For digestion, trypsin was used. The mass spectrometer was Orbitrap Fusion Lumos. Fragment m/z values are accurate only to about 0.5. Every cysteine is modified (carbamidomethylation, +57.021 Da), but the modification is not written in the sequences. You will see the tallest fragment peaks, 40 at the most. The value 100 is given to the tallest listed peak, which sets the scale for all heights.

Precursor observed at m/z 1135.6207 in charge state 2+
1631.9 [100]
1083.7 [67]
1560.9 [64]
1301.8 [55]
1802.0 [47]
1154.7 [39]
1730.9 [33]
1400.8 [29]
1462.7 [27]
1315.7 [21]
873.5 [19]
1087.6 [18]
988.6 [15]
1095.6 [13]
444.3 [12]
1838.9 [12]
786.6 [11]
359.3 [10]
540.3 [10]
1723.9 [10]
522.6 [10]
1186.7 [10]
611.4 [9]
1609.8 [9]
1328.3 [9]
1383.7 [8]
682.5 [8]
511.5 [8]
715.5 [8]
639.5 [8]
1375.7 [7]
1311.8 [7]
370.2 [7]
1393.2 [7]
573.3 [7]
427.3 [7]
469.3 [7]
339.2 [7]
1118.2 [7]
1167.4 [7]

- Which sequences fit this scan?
  LAQGVAVACVFAPSLALAGDLAR
Match confidence: 0.98

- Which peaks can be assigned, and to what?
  {"y3": 359.3, "b4": 370.2, "b5": 469.3, "b6": 540.3, "a7": 611.4, "b7": 639.5, "a8": 682.5, "y7": 715.5, "y8": 786.6, "y11": 1083.7, "y12": 1154.7, "y13": 1301.8, "y14-NH3": 1383.7, "y14": 1400.8, "y15": 1560.9, "y16": 1631.9, "y17": 1730.9, "y18": 1802.0}

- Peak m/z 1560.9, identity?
  It is y15 at m/z 1560.9: the last 15 residues (CVFAPSLALAGDLAR), charge 1+.

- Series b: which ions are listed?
  b4, b5, b6 and b7.

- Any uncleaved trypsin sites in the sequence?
  It has none.

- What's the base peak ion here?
  Peak m/z 1631.9 -> y16: the last 16 residues (ACVFAPSLALAGDLAR), charge 1+.